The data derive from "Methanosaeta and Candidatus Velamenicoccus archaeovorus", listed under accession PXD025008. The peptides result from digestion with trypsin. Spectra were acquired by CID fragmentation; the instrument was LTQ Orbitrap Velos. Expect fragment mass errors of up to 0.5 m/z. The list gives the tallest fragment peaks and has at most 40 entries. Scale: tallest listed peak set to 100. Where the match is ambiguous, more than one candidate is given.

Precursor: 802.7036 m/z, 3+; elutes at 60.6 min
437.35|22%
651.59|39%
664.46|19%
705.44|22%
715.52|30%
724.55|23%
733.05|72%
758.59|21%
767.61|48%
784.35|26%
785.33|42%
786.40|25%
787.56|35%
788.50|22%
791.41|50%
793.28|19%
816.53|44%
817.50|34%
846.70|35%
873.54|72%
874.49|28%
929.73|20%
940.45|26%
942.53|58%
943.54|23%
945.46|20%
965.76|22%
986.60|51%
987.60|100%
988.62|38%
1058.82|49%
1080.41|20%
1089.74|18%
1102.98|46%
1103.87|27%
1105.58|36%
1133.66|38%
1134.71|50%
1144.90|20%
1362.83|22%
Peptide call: TQNQGWAGVYWQNPANNWGSK (prob. 0.90)
Theoretical neutral mass: 2405.0937 Da | Precursor error: -2.0 ppm | Explained intensity: 49% | Precursor neutral mass: 2405.089 Da | Residues whose order the peaks leave open: T1-W6, A7-V9, W11-Q12, P14-A15, G19-K21
Labelled peaks:
y6 705.44
y8 873.54
y8 2+ 437.35
y9 987.60
y11 2+ 651.59
y12 2+ 733.05
y15 2+ 846.70
b6 715.52
b9 942.53
b10 1105.58
b13 2+ 767.61
b17 2+ 965.76
b18 2+ 1058.82
y8 iso1 874.49
b9 iso1 943.54
y9 iso1 988.62